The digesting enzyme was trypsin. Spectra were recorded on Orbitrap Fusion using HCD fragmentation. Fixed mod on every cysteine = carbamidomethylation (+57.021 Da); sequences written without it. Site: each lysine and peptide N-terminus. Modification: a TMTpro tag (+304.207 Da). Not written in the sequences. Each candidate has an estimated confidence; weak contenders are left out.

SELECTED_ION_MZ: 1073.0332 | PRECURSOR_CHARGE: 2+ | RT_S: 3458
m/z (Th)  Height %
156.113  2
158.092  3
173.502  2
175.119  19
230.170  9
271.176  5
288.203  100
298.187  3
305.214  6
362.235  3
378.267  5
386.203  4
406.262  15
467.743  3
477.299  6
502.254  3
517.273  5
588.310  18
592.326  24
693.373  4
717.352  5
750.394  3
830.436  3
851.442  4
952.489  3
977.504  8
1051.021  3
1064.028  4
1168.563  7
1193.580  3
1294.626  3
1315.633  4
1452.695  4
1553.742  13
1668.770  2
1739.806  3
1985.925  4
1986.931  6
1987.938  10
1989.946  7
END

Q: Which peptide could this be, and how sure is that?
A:
1) TADTGTTSEFIEAGGDIR [0.99]

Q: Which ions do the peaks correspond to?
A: {"y1": 175.12, "y2": 288.20, "y5": 517.27, "y6": 588.31, "y7": 717.35, "y8": 830.44, "y9": 977.50, "y11": 1193.58, "y12": 1294.63, "y14": 1452.70, "y15": 1553.74, "y16": 1668.77, "y17": 1739.81, "b1": 406.26, "b2": 477.30, "b3": 592.33, "b4": 693.37, "b5": 750.39, "b6": 851.44, "b7": 952.49, "b9": 1168.56, "b10": 1315.63, "y1-NH3": 158.09, "y2-NH3": 271.18, "y3-NH3": 386.20, "a1": 378.27, "p-H2O++": 1064.03, "intact tag": 305.21}

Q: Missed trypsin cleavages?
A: There are none.